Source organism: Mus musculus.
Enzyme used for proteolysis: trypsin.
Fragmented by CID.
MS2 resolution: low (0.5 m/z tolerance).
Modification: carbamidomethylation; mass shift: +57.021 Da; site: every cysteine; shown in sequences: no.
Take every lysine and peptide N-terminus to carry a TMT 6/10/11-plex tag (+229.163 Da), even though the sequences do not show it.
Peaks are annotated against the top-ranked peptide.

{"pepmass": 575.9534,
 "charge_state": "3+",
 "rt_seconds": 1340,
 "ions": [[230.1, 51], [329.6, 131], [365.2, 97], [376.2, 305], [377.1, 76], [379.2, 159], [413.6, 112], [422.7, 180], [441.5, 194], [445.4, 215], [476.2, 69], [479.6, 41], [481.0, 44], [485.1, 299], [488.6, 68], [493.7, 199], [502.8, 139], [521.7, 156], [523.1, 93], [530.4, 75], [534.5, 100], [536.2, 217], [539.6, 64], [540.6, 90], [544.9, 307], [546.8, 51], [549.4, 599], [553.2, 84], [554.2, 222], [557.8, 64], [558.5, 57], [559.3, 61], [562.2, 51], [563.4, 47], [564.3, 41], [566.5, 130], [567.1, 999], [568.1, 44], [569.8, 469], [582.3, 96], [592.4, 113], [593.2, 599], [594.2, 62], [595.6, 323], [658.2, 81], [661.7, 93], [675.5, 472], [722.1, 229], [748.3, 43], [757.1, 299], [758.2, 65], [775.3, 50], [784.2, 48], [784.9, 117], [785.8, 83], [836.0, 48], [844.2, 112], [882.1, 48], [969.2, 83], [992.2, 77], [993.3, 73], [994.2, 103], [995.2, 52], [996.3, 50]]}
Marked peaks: 329.6 = b4++, 376.2 = y1+, 377.1 = y1+ M+1, 379.2 = b5++, 413.6 = b6-H2O++, 422.7 = b6++, 441.5 = y5++, 476.2 = y6-H2O++, 485.1 = y6++, 493.7 = b7-H2O++, 502.8 = b7++, 534.5 = y7++, 536.2 = y2+, 559.3 = a3+, 567.1 = b8++, 569.8 = parent-H2O+++, 593.2 = y3+, 594.2 = y3+ M+1, 595.6 = b9++, 658.2 = b4+, 675.5 = b10++, 722.1 = y4+, 844.2 = b6+, 969.2 = y6+
First choice: HYGAVSCEGCK (confidence 0.99)
Mods: only the fixed ones
Precursor mass error: +0.2 ppm
Intensity explained: 58%
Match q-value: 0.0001
From protein: Nuclear receptor subfamily 2 group C member 2 (Nr2c2, P49117)
Protein positions: 128-138